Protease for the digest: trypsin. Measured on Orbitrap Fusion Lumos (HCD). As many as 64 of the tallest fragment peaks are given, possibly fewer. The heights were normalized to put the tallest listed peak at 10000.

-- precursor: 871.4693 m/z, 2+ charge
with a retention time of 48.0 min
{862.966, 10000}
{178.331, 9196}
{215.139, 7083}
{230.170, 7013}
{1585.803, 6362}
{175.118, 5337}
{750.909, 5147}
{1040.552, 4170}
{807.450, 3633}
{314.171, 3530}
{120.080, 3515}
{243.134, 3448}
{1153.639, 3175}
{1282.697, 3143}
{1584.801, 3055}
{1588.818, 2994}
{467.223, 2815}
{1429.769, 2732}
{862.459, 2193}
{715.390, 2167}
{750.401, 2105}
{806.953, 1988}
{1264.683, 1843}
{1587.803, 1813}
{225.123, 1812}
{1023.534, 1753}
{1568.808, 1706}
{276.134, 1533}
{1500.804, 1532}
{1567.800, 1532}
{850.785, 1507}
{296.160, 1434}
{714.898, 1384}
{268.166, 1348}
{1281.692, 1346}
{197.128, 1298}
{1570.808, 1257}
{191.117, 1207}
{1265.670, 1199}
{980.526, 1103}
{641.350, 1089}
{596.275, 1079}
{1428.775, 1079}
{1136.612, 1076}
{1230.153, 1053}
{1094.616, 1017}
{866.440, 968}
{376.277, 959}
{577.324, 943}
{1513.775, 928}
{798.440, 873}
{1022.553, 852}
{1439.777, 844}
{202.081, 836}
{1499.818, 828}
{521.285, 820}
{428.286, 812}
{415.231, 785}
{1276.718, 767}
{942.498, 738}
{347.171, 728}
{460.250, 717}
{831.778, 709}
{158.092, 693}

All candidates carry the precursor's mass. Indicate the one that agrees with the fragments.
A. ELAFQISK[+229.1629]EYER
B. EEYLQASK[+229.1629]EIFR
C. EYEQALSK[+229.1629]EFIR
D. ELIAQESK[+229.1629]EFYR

A, namely ELAFQISK[+229.1629]EYER. b and y ions with a match: 16 for A, 3 for B, 3 for C and 6 for D.

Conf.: firm, 99%
Peaks accounted for: {"175.118": "y1", "467.223": "y3", "596.275": "y4", "1040.552": "y6", "1153.639": "y7", "577.324": "y7++", "1281.692": "y8", "641.350": "y8++", "1428.775": "y9", "714.898": "y9++", "1499.818": "y10", "750.401": "y10++", "806.953": "y11++", "243.134": "b2", "314.171": "b3", "1567.800": "b11", "158.092": "y1-NH3", "1022.553": "y6-H2O", "1023.534": "y6-NH3", "1136.612": "y7-NH3", "1264.683": "y8-NH3", "798.440": "y11-NH3++", "225.123": "b2-H2O", "296.160": "b3-H2O", "215.139": "a2", "862.459": "prec-H2O++", "862.966": "prec-NH3++", "276.134": "int(FQ)", "347.171": "int(AFQ)", "120.080": "imm(F)", "230.170": "intact tag", "807.450": "y11++ iso1", "1568.808": "b11 iso1"}